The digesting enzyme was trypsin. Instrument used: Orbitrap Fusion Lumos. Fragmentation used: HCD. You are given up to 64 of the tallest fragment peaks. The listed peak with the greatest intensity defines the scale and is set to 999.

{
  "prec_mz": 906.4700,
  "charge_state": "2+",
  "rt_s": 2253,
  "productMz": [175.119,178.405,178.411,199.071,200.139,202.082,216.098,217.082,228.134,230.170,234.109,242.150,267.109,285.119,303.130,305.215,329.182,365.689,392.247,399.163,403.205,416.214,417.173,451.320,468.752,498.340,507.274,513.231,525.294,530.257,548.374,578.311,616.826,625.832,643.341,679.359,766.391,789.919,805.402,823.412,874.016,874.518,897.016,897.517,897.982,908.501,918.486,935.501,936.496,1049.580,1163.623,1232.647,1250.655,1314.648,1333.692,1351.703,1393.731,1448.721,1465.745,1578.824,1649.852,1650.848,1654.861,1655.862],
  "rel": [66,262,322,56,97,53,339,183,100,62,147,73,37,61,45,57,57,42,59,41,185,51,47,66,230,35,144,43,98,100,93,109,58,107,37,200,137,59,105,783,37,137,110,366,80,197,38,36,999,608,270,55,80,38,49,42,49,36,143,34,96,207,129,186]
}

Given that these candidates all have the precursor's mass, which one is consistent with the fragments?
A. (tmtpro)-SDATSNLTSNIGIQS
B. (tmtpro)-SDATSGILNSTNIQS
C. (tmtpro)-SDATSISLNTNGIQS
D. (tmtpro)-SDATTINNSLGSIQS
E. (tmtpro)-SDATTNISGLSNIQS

Selected: B, (tmtpro)-SDATSGILNSTNIQS. Looking at matched b and y ions, we get 8 for A, 14 for B, 8 for C, 8 for D and 10 for E.

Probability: 0.99
Explained peaks: internal LN-28 200.139, internal NS 202.082, y2-18 216.098, y2-17 217.082, internal LN 228.134, y2 234.109, internal IQ 242.150, internal NST-18 285.119, internal NST 303.130, tag ion 305.215, y3-18 329.182, b1 392.247, internal LNST 416.214, internal NSTN 417.173, b2 507.274, b3 578.311, b4 679.359, b5 766.391, b6-18 805.402, b6 823.412, a7 908.501, b7-18 918.486, b7 936.496, b8 1049.580, b9 1163.623, b10-18 1232.647, b10 1250.655, b11-18 1333.692, b11 1351.703, b12-17 1448.721, b12 1465.745, b13 1578.824